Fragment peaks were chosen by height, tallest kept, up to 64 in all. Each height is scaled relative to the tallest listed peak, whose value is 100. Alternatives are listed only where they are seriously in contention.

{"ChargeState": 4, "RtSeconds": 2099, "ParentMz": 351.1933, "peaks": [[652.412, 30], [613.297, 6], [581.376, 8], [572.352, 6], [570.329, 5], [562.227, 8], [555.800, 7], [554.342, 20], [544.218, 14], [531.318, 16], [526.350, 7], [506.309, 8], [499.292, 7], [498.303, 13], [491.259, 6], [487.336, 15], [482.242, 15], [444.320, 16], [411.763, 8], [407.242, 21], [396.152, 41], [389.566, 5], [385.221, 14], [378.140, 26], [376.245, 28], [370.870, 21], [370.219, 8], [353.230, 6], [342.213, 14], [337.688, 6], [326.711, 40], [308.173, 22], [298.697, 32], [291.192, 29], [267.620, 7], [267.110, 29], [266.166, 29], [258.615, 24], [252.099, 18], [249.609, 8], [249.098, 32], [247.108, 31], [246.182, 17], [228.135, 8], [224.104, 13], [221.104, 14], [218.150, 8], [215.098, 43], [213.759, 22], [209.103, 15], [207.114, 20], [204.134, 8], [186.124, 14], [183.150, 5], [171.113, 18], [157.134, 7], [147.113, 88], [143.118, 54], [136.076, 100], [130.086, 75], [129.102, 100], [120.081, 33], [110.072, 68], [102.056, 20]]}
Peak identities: y1 +K = 147.113 | y2 +V = 246.182 | y4 +VV = 444.320 | y5 +H = 581.376 | y5(2+) = 291.192 | y6 +A = 652.412 | y6(2+) = 326.711 | y7(2+) +V = 376.245 | y8(2+) +A = 411.763 | b2 +EH = 267.110 | b3 +E = 396.152 | b4(2+) +P = 247.108 | y1-H2O = 129.102 | y1-NH3 = 130.086 | b2-H2O = 249.098 | b3-H2O = 378.140 | b5-H2O = 562.227 | a1 = 102.056 | internal AV-CO = 143.118 | internal AV = 171.113 | internal AH = 209.103 | internal VAH = 308.173 | internal VAHV = 407.242 | immonium H = 110.072
Suggested sequence: EHEPSAVAHVVVK
Chance of being right: 99%
Molecular formula: C62H100N18O19; Calculated mass: 1400.7412 Da; Precursor mass error: +2.1 ppm; Bonds covered: 10 of 12; Source protein: FAT atypical cadherin 1 (Fat1, A0A1L1SQU7); Location: 2081-2093; Species: Mus musculus; Observed mass: 1400.744 Da

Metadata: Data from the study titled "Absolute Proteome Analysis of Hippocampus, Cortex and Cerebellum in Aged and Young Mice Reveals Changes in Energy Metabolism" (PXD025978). Organism of origin: Mus musculus. The protease used was trypsin. Spectra were acquired by HCD fragmentation; the instrument was Q Exactive HF.